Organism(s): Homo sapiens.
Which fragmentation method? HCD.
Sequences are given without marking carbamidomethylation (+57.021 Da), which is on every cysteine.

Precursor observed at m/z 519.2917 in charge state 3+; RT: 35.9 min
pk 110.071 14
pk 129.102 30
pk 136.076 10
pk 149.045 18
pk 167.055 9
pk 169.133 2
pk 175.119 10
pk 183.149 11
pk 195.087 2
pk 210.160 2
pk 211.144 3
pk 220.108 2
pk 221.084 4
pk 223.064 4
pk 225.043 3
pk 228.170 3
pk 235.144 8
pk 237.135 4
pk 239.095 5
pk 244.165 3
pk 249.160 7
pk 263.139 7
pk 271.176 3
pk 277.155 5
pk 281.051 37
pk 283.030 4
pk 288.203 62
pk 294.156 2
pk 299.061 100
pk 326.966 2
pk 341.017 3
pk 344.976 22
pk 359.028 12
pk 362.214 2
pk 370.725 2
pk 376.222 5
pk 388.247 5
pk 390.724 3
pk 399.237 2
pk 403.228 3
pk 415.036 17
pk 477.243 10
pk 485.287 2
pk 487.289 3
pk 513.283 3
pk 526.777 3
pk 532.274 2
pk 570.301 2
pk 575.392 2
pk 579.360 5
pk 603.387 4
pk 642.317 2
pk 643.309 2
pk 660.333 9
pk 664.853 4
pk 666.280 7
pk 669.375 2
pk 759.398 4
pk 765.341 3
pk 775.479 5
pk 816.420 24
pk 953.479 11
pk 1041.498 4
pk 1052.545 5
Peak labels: Imm-H (110.071); Imm-Y (136.076); y1 (175.119); b2-H2O (210.160); b2-NH3 (211.144); b2 (228.170); y2-NH3 (271.176); y2 (288.203); int VHG (294.156); b6-NH3^2+ (362.214); b6^2+ (370.725); int VYI (376.222); b7-NH3^2+ (390.724); b7^2+ (399.237); y3 (403.228); y8^2+ (477.243); b4-NH3 (487.289); prec-H2O^3+ (513.283); y9^2+ (526.777); y4 (532.274); a5 (575.392); b5 (603.387); y5-H2O (642.317); y5-NH3 (643.309); y5 (660.333); y11^2+ (664.853); y6 (759.398); y7 (816.420); y8 (953.479); y9 (1052.545)
Likeliest peptide: KVYIVHGVQEDLR
ID confidence: confident
Formula: C70H114N20O20
Calculated mass: 1554.8518 Da
Mass error: +0.9 ppm
Intensity explained: 37%
Source protein: Exosome complex component RRP42 (EXOSC7, Q15024)
Precursor neutral mass: 1554.853 Da
Order not fixed by the main ion series: K1-V2, Y3-I4